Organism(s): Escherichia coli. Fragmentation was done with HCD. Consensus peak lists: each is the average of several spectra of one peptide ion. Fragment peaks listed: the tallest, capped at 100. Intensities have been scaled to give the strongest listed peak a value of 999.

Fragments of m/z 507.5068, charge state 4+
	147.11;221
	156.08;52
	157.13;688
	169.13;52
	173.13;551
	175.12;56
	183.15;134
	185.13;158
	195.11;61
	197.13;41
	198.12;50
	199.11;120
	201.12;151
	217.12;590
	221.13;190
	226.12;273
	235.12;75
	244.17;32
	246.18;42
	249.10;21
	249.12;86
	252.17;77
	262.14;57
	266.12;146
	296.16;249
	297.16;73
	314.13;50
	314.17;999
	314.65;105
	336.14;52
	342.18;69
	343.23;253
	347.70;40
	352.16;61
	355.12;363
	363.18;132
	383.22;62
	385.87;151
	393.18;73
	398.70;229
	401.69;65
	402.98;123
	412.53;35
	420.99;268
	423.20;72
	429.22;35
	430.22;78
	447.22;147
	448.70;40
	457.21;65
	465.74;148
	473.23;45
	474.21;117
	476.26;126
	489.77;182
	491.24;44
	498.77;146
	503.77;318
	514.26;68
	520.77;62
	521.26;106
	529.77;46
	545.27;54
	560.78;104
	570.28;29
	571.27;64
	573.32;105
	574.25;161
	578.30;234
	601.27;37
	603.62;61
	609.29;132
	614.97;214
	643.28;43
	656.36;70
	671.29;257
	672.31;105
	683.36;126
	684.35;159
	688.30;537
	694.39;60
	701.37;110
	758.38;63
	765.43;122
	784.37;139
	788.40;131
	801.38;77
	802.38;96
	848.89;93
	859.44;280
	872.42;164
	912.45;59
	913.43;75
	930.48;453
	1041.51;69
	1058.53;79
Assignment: ALSTRNDNPQAASRPWDK
P(correct): 99%
Other contenders: none in contention
Elemental formula: C85H135N29O29 | Cleavages seen: 11 of 17 | Source protein: 3-oxoacyl-[acyl-carrier-protein] synthase 2 (fabF, P0AAI5) | Order not fixed by the main ion series: A1-L2, S3-D7, P15-W16
Labelled peaks:
147.11 → y1
262.14 → y2
545.27 → y4
701.37 → y5
788.40 → y6
859.44 → y7
430.22 → y7^2
930.48 → y8
465.74 → y8^2
1058.53 → y9
529.77 → y9^2
578.30 → y10^2
385.87 → y10^3
614.97 → y16^3
185.13 → b2
758.38 → b7
872.42 → b8
683.36 → y5-18
684.35 → y5-17
342.18 → y5-18^2
1041.51 → y9-17
520.77 → y9-18^2
521.26 → y9-17^2
157.13 → a2
244.17 → a3
297.16 → internal PQA